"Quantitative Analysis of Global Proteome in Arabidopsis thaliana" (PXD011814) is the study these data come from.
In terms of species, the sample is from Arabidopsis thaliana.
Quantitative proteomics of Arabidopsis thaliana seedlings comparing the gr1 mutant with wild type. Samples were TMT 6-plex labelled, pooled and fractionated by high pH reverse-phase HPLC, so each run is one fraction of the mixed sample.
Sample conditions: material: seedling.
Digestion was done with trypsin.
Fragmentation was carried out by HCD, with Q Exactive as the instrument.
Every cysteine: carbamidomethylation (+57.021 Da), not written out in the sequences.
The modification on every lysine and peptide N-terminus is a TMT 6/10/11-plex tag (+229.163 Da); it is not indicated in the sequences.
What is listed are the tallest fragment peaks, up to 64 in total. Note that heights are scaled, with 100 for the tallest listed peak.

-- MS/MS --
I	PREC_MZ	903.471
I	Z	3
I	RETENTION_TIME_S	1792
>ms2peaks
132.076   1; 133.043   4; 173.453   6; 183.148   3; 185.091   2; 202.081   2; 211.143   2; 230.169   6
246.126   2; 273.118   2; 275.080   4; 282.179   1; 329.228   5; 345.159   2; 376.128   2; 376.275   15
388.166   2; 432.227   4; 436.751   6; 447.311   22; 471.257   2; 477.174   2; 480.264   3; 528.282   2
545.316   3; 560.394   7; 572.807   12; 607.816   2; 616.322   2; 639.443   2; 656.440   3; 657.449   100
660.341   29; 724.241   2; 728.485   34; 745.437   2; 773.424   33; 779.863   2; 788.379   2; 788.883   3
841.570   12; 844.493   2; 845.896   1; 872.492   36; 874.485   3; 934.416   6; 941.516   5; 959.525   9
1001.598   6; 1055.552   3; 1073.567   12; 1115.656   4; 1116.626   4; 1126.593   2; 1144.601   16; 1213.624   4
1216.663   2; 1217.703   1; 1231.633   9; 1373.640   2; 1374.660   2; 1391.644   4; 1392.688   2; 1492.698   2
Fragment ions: 133.04 = imm(C(cam)); 183.15 = internal PL-CO; 202.08 = internal SN; 211.14 = internal PL; 230.17 = intact tag; 273.12 = internal SNA; 275.08 = internal NC; 282.18 = internal LAP; 329.23 = y4++; 345.16 = internal CLA; 376.13 = internal TNC; 376.28 = y1; 388.17 = internal NCL; 432.23 = b2; 447.31 = y2; 477.17 = internal CTTN; 545.32 = b3; 560.39 = y3; 657.45 = y4; 660.34 = b4; 728.49 = y5; 773.42 = b5; 841.57 = y6; 844.49 = a6; 872.49 = b6; 941.52 = b7-H2O; 959.53 = b7; 1001.60 = y7; 1055.55 = b8-H2O; 1073.57 = b8; 1126.59 = b9-H2O; 1144.60 = b9; 1213.62 = b10-H2O; 1231.63 = b10; 1373.64 = b11-H2O; 1492.70 = b12
Ranking:
* SDLDIVSNASCTTNCLAPLAK (prob. 99%)
Modified residues: only the fixed ones
Monoisotopic mass: 2707.3926 Da
Intensity explained: 83%
Backbone bonds with an ion: 17 of 20
Measured neutral mass: 2707.391 Da